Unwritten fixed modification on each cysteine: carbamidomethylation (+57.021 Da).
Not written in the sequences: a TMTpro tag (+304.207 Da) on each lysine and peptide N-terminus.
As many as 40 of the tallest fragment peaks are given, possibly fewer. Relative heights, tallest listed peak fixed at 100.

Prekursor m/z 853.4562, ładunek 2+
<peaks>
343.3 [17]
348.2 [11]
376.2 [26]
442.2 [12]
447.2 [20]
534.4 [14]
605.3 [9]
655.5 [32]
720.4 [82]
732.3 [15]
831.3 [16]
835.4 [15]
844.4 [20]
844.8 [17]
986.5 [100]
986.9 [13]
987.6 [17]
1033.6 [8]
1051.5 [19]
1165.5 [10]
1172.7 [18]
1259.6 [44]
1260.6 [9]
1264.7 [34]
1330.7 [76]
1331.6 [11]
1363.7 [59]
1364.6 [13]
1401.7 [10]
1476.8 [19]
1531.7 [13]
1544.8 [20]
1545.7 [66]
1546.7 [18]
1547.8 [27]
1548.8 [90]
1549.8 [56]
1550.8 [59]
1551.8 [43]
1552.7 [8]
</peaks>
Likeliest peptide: AASADTTENVVPAR - 99%
Chemical formula: C65[13C]7H121N19[15N]2O26
Calculated monoisotopic mass: 1704.8967 Da
Precursor mass error: +0.7 ppm
Intensity explained: 56%
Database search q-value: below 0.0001
From protein: Large ribosomal subunit assembly factor BipA (bipA, A0A291QF95)
Position in protein: 565-578
Order not shown by the fragments: T6-E8, P12-A13
Peak labels: 986.5 [y9]; 720.4 [b5]; 1330.7 [y13]; 1363.7 [b11]; 1259.6 [y12]; 1264.7 [b10]; 655.5 [y6]; 376.2 [b1]; 844.4 [precursor-H2O++]; 447.2 [b2]; 1051.5 [b8]; 1172.7 [y11]; 343.3 [y3]; 534.4 [b3]; 1364.6 [b11 13C]; 1531.7 [b13]; 442.2 [y4]; 348.2 [a1]; 1331.6 [y13 13C]; 1165.5 [b9]; 1260.6 [y12 13C]; 605.3 [b4]; 1033.6 [b8-H2O]

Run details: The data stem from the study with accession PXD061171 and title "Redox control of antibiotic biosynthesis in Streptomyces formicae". Origin (species): Streptomyces formicae. Conditions of this sample: material: whole-cell biomass; medium: SFM agar; time: 5 days growth. Protease for the digest: trypsin. Spectra from Orbitrap Eclipse, fragmentation method CID. Fragment masses are of low resolution, good to about 0.5 m/z.